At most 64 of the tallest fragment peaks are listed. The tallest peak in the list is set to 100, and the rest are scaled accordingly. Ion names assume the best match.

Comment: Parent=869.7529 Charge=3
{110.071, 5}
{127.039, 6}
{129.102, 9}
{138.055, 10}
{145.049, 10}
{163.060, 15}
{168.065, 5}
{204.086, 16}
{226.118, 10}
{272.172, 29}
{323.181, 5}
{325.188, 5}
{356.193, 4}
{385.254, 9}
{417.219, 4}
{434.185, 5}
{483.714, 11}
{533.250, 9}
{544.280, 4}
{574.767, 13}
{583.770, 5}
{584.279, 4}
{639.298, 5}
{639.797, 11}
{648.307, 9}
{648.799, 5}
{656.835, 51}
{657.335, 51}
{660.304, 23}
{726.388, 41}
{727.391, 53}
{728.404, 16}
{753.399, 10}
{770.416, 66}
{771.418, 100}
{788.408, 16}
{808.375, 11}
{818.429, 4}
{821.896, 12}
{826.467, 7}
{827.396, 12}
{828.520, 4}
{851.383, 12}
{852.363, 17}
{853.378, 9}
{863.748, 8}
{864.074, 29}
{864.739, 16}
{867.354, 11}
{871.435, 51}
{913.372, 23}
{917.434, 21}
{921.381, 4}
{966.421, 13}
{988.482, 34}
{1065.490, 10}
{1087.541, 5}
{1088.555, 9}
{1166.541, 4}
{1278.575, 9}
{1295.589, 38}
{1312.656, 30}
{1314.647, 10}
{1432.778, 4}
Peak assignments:
| m/z | ion |
|---|---|
| 657.335 | y12++ M+1 |
| 656.835 | y12++ |
| 1295.589 | b12 |
| 988.482 | y9 |
| 1312.656 | y12 |
| 864.074 | precursor-NH3+++ |
| 660.304 | y6 |
| 917.434 | y8 |
| 788.408 | y7 |
| 574.767 | b11-H2O++ |
| 966.421 | b9 |
| 483.714 | b9++ |
| 867.354 | b8 |
| 1065.490 | b10 |
| 648.307 | b12++ |
| 533.250 | b10++ |
| 1278.575 | b12-NH3 |
| 863.748 | precursor-H2O+++ |
| 1087.541 | y10 |
| 110.071 | immonium H |
| 325.188 | internal-PQV |
| 639.298 | b12-H2O++ |
| 323.181 | b3 |
| 434.185 | b8++ |
| 583.770 | b11++ |
| 544.280 | y10++ |
| 417.219 | y4 |
| 1166.541 | b11 |
Match: KGHEENGDVVTEPQVAEKNEANGR
Certainty: 99%
Error: +1.8 ppm
Explained intensity: 41%
Source protein: ATP-binding cassette sub-family F member 2 (ABCF2, Q9UG63)
Location: 25-48
Order taken from the database: K1-H3, E4-D8, P13-Q14, N19-E20, A21-R24

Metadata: organism=Homo sapiens. The study asks which proteins lenalidomide targets for ubiquitination and degradation in myeloid cells relevant to del(5q) myelodysplastic syndrome. Triplex SILAC-labelled cells treated with DMSO or lenalidomide at several doses were mixed and analysed both after diGly (K-ε-GG) ubiquitin remnant enrichment and at the whole proteome level, each with two label-swapped replicates and basic reversed-phase fractionation. The sample: extract: whole proteome; method: triplex SILAC (light/medium/heavy), basic reversed-phase fractionation, Q Exactive; silac mix: light lenalidomide 1 uM, medium lenalidomide 10 uM, heavy DMSO; fraction: 05. Peptides were produced with trypsin as the protease. Fragmentation used: HCD.